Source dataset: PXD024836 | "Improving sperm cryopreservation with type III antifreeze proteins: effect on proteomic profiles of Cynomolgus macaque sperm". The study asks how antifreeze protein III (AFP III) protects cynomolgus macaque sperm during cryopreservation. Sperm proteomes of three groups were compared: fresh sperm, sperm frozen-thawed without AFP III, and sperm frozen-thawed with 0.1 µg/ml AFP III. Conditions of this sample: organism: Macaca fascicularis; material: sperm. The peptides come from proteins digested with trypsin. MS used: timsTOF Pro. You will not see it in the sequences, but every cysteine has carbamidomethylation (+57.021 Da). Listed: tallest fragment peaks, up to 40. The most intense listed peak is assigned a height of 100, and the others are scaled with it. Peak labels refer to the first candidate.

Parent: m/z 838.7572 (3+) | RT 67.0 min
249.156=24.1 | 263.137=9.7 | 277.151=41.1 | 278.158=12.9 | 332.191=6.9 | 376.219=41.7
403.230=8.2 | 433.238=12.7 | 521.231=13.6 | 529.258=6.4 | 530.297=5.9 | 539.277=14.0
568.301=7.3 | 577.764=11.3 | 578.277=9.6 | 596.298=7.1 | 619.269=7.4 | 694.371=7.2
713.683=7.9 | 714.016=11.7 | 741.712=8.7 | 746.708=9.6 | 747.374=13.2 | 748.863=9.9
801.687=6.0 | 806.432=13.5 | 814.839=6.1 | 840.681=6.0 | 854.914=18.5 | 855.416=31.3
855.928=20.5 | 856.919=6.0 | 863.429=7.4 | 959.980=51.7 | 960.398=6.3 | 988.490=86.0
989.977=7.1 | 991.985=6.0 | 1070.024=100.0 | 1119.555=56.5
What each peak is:
249.156 a2
263.137 internal YV
277.151 b2
376.219 b3
539.277 b4
596.298 b5
713.683 y18³⁺
714.016 y18³⁺ M+1
746.708 y19³⁺
806.432 b7
854.914 y14²⁺
855.416 y14²⁺ M+1
863.429 y7
959.980 y16²⁺
988.490 y17²⁺
1070.024 b18²⁺
1119.555 y19²⁺
What it could be: {"LYVYGPLPQTFDKEWVAMQTK": 0.90}
Formula: C119H176N26O32S | Precursor mass error: -6.6 ppm | Bond coverage: 7 of 20 | Precursor neutral mass: 2513.250 Da | Residues the ladder does not order: L1-Y2, P6-L7, P8-E14, W15-M18, Q19-K21